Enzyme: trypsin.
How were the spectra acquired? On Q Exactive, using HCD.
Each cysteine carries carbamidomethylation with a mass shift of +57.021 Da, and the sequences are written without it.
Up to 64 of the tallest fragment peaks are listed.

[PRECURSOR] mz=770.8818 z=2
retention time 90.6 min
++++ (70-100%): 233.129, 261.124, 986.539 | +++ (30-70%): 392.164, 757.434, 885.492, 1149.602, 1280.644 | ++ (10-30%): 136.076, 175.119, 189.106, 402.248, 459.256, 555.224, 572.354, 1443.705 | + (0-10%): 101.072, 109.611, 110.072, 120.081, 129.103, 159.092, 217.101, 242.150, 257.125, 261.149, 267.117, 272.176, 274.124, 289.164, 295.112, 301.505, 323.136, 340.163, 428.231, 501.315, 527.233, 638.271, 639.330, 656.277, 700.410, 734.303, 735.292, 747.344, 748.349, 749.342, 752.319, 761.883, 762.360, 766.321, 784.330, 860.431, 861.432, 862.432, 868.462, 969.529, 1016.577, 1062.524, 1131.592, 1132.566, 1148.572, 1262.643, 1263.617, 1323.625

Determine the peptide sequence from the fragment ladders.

The precursor's neutral mass is 1539.749 Da, given m/z 770.8818 and charge 2+.

y series, reading in from the C-terminus, initial value water plus a proton (19.018):
y1 175.119: +156.101 = R
y2 289.164: +114.045 = N
y3 402.248: +113.084 = L/I
y4 501.315: +99.067 = V
y5 572.354: +71.039 = A
y6 700.410: +128.056 = Q
y7 757.434: +57.024 = G
y8 885.492: +128.058 = Q
y9 986.539: +101.047 = T
y10 1149.602: +163.063 = Y
y11 1280.644: +131.042 = M
y12 1443.705: +163.061 = Y
From the last y ion to the whole peptide (MH+): 97.05 = P

b series (read from the N-terminus; start 1.007, a proton):
b2 261.124: +260.117 = possibly L/I + M(+15.99), or P + Y
b3 392.164: +131.040 = M
b4 555.224: +163.060 = Y
b5 656.277: +101.053 = T
b6 784.330: +128.053 = Q

The peptide matched here is PYMYTQGQAVLNR; its mass is calculated as 1539.750 Da. Caveat: nothing in these steps tells L from I.

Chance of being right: 0.99
Peak labels: {"175.119": "y1", "289.164": "y2", "402.248": "y3", "501.315": "y4", "572.354": "y5", "700.410": "y6", "757.434": "y7", "885.492": "y8", "986.539": "y9", "1149.602": "y10", "1280.644": "y11", "1443.705": "y12", "261.124": "b2", "392.164": "b3", "555.224": "b4", "656.277": "b5", "784.330": "b6", "868.462": "y8-NH3", "1131.592": "y10-H2O", "1132.566": "y10-NH3", "1262.643": "y11-H2O", "1263.617": "y11-NH3", "638.271": "b5-H2O", "766.321": "b6-H2O", "233.129": "a2", "527.233": "a4", "761.883": "precursor-H2O++", "257.125": "int GQA", "267.117": "int YM-CO", "295.112": "int YM", "101.072": "imm(Q)", "136.076": "imm(Y)"}